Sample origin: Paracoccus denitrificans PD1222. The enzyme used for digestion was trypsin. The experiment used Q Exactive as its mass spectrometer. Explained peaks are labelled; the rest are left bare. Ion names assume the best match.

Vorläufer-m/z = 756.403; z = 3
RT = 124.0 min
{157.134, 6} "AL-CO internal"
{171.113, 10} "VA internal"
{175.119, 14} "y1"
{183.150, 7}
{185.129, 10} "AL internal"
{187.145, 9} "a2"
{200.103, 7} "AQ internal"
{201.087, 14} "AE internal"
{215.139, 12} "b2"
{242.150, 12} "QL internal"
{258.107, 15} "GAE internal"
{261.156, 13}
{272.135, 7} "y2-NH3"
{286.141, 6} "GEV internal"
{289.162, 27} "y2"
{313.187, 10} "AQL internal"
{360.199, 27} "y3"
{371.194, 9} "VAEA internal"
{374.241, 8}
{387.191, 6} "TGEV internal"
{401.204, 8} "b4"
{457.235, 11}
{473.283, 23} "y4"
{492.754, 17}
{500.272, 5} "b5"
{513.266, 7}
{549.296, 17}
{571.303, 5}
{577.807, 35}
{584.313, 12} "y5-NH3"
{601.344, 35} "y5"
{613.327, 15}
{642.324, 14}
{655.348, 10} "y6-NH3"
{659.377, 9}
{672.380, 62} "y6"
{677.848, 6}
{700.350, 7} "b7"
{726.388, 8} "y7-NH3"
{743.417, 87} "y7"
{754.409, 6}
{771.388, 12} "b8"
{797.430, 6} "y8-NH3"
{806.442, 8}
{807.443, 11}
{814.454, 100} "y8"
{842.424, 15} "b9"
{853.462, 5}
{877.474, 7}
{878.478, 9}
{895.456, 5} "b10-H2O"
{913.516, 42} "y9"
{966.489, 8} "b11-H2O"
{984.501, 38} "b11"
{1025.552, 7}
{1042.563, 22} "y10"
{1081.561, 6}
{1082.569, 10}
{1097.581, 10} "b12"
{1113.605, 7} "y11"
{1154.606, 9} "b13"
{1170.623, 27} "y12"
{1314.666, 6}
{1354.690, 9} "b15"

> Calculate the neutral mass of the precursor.
2266.187 Da, which is the difference m/z − 1.00728 multiplied by 3.

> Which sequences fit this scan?
LTGEVAEAAAALGAEVAAAQLANR
Certainty: confident
Alternative assignments: -

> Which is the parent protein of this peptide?
Cobyrinic acid a,c-diamide synthase (Pden_1306, A1B1L7), residues 150 to 173.